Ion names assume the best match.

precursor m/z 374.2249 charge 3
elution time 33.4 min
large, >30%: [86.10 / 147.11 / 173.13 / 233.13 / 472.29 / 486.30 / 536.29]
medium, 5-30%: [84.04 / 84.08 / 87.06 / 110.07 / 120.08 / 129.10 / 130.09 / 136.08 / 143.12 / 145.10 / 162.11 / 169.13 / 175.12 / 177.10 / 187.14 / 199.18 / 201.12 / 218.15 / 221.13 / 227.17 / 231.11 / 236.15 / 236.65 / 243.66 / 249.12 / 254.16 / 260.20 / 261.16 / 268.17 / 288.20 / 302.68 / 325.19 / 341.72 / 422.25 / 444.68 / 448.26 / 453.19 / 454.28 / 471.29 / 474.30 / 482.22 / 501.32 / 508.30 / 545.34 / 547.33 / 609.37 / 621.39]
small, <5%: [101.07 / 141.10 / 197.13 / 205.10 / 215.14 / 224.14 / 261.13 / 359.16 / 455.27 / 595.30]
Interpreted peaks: 86.10 -> immonium L/I | 87.06 -> immonium N | 175.12 -> y1 | 236.15 -> b2-H2O | 236.65 -> y4 2+ | 254.16 -> b2 | 288.20 -> y2 | 325.19 -> b6 2+ | 422.25 -> b4 | 454.28 -> y4-H2O | 472.29 -> y4 | 508.30 -> a5 | 536.29 -> b5
Peptide call: RPPANLPSLR
P(correct): 0.99
Alternatives: none found
Modified residues: none
Share of listed intensity explained: 37%
Backbone bonds with an ion: 6 of 9

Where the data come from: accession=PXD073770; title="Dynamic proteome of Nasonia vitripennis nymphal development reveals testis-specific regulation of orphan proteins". The sample is from Nasonia vitripennis. The protein sample was treated with trypsin for digestion. MS/MS acquired on Q Exactive HF.